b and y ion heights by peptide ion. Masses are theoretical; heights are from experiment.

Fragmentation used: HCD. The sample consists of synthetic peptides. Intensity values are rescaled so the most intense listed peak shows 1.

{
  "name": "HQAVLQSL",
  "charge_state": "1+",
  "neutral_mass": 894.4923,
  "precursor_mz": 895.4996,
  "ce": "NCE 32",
  "msms": [[764.4050,0.09,"b(7)"],[677.3729,0.24,"b(6)"],[549.3143,0.43,"b(5)"],[436.2303,0.90,"b(4)"],[347.1925,0.05,"y(3)"],[337.1619,0.75,"b(3)"],[266.1248,1.00,"b(2)"],[132.1019,0.02,"y(1)"]]
}

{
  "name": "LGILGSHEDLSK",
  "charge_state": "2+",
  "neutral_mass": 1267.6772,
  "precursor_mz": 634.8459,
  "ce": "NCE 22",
  "msms": [[1155.6005,0.02,"y(11)"],[1122.5790,0.13,"b(11)"],[1098.5790,0.03,"y(10)"],[1035.5470,0.14,"b(10)"],[985.4949,0.37,"y(9)"],[922.4629,0.21,"b(9)"],[872.4108,1.00,"y(8)"],[815.3893,0.19,"y(7)"],[807.4359,0.05,"b(8)"],[728.3574,0.15,"y(6)"],[678.3933,0.06,"b(7)"],[591.2985,0.08,"y(5)"],[578.3038,0.36,"y(11)^2+"],[561.7931,0.02,"b(11)^2+"],[549.7931,0.40,"y(10)^2+"],[541.3344,0.03,"b(6)"],[493.2511,0.62,"y(9)^2+"],[462.2558,0.07,"y(4)"],[454.3024,0.07,"b(5)"],[436.7090,0.05,"y(8)^2+"],[397.2809,0.18,"b(4)"],[347.2289,0.23,"y(3)"],[284.1969,0.60,"b(3)"],[234.1448,0.17,"y(2)"],[171.1128,0.03,"b(2)"],[147.1128,0.12,"y(1)"]]
}

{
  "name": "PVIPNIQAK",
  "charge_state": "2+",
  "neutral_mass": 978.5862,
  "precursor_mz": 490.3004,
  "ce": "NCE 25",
  "msms": [[882.5407,0.09,"y(8)"],[783.4723,0.44,"y(7)"],[670.3882,1.00,"y(6)"],[573.3355,0.02,"y(5)"],[459.2926,0.01,"y(4)"],[392.2398,0.06,"y(7)^2+"],[346.2085,0.02,"y(3)"],[335.6978,0.03,"y(6)^2+"],[310.2125,0.27,"b(3)"],[218.1499,0.02,"y(2)"],[197.1284,0.72,"b(2)"]]
}

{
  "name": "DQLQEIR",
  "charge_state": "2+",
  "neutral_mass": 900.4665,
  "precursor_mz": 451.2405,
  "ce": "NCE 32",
  "msms": [[658.3882,1.00,"y(5)"],[545.3042,0.70,"y(4)"],[417.2456,0.28,"y(3)"],[357.1768,0.05,"b(3)"],[288.2030,0.38,"y(2)"],[244.0928,0.70,"b(2)"],[175.1190,0.25,"y(1)"]]
}

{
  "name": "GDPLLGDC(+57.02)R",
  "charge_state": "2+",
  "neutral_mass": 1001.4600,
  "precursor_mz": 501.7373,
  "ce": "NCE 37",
  "msms": [[830.4189,0.13,"y(7)"],[733.3661,0.39,"y(6)"],[620.2820,0.92,"y(5)"],[507.1980,0.50,"y(4)"],[496.2766,0.04,"b(5)"],[450.1765,0.03,"y(3)"],[415.7131,0.07,"y(7)^2+"],[383.1925,0.05,"b(4)"],[335.1496,1.00,"y(2)"],[270.1085,0.16,"b(3)"],[175.1190,0.07,"y(1)"],[173.0557,0.04,"b(2)"]]
}

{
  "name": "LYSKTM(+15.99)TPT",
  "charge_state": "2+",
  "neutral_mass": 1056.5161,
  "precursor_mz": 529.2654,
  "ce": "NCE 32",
  "msms": [[944.4393,0.20,"y(8)"],[841.4124,0.16,"b(7)"],[781.3760,0.74,"y(7)"],[740.3647,0.05,"b(6)"],[694.3440,0.08,"y(6)"],[593.3293,0.05,"b(5)"],[566.2490,0.06,"y(5)"],[364.1867,0.04,"b(3)"],[318.1660,0.10,"y(3)"],[277.1547,0.25,"b(2)"],[217.1183,1.00,"y(2)"],[120.0655,0.08,"y(1)"]]
}

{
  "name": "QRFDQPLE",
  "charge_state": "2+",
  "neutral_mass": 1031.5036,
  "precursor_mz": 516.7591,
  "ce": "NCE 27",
  "msms": [[885.4577,0.12,"b(7)"],[675.3209,1.00,"b(5)"],[547.2623,0.12,"b(4)"],[443.2325,0.05,"b(7)^2+"],[386.6905,0.33,"b(6)^2+"],[358.1973,0.21,"y(3)"],[338.1641,0.25,"b(5)^2+"],[285.1670,0.02,"b(2)"],[261.1445,0.03,"y(2)"],[148.0604,0.11,"y(1)"]]
}